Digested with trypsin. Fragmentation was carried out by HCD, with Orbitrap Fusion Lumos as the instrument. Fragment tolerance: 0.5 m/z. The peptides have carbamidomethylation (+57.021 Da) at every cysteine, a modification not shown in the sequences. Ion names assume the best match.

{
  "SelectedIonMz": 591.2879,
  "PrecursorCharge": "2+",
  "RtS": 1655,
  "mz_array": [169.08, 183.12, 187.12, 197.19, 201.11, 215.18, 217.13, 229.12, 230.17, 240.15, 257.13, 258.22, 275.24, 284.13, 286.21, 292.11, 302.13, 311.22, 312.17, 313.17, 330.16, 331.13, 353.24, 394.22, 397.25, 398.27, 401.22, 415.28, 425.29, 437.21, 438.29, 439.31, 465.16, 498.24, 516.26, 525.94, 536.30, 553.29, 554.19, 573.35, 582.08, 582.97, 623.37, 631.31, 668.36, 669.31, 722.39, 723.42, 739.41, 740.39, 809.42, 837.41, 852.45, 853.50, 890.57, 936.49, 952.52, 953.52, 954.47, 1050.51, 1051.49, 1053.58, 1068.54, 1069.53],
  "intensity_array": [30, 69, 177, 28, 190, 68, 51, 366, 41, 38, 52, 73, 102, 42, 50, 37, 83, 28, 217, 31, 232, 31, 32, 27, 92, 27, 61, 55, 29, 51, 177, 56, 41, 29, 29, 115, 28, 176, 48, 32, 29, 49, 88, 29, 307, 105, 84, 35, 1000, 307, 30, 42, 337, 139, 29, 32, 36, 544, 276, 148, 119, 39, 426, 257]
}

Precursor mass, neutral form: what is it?
First m/z − 1.00728, then × 2: 1180.561 Da.

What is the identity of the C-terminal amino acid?
Lysine (K).

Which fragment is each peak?
275.24 [y2+ +QK], 438.29 [y3+ +Y], 553.29 [y4+ +D], 668.36 [y5+ +D], 739.41 [y6+ +A], 852.45 [y7+ +L], 953.52 [y8+ +T], 1068.54 [y9+ +D], 229.12 [b2+ +ID], 330.16 [b3+ +T], 257.13 [y2-H2O+], 258.22 [y2-NH3+], 536.30 [y4-NH3+], 722.39 [y6-NH3+], 936.49 [y8-NH3+], 1050.51 [y9-H2O+], 525.94 [y9-H2O++], 312.17 [b3-H2O+], 425.29 [b4-H2O+], 201.11 [a2+], 302.13 [a3+], 415.28 [a4+], 439.31 [y3+ iso1], 554.19 [y4+ iso1], 669.31 [y5+ iso1], 723.42 [y6-NH3+ iso1], 740.39 [y6+ iso1], 853.50 [y7+ iso1], 954.47 [y8+ iso1], 1069.53 [y9+ iso1]

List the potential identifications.
IDTLADDYQK
Estimated confidence: 0.99
Not ruled out: none close